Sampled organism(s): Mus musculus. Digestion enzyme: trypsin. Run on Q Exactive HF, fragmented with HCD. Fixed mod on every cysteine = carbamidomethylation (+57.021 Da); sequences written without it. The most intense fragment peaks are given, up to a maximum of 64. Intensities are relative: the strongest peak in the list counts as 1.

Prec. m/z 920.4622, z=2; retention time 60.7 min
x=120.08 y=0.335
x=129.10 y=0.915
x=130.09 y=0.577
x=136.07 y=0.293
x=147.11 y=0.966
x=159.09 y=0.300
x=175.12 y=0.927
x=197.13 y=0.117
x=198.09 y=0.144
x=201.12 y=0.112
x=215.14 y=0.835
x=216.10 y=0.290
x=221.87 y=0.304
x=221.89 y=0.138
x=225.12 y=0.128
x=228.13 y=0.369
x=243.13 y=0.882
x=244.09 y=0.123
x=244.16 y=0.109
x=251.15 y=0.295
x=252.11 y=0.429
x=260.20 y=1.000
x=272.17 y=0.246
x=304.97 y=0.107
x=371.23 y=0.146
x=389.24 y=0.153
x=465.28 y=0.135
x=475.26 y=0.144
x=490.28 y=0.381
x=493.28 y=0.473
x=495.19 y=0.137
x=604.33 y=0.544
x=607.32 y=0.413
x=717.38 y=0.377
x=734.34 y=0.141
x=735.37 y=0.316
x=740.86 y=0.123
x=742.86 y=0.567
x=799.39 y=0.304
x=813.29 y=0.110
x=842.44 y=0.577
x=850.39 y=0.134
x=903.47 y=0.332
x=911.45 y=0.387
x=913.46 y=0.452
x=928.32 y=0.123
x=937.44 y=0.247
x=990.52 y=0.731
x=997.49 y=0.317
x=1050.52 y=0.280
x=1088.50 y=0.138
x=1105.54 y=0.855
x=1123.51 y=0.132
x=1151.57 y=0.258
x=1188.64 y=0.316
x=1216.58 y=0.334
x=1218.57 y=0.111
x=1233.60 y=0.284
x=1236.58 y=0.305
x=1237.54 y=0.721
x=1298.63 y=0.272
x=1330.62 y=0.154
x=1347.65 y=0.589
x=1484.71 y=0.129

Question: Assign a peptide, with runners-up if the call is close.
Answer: ELLHNQN[+0.9840]SWLNTELK
ID confidence: almost certain

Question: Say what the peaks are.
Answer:
m/z 147.11: y1
m/z 260.20: y2
m/z 389.24: y3
m/z 490.28: y4
m/z 604.33: y5
m/z 990.52: y8
m/z 1105.54: y9
m/z 1233.60: y10
m/z 1347.65: y11
m/z 1484.71: y12
m/z 742.86: y12++
m/z 799.39: y13++
m/z 243.13: b2
m/z 493.28: b4
m/z 607.32: b5
m/z 735.37: b6
m/z 850.39: b7
m/z 937.44: b8
m/z 1123.51: b9
m/z 1236.58: b10
m/z 129.10: y1-H2O
m/z 130.09: y1-NH3
m/z 371.23: y3-H2O
m/z 1088.50: y9-NH3
m/z 1216.58: y10-NH3
m/z 1330.62: y11-NH3
m/z 734.34: y12-NH3++
m/z 225.12: b2-H2O
m/z 475.26: b4-H2O
m/z 717.38: b6-H2O
m/z 1218.57: b10-H2O
m/z 215.14: a2
m/z 465.28: a4
m/z 911.45: precursor-H2O++
m/z 198.09: internal NT-H2O
m/z 216.10: internal NT
m/z 228.13: internal LN
m/z 244.09: internal QN[+0.9840]
m/z 251.15: internal LH
m/z 252.11: internal HN
m/z 495.19: internal HNQN[+0.9840]
m/z 159.09: W immonium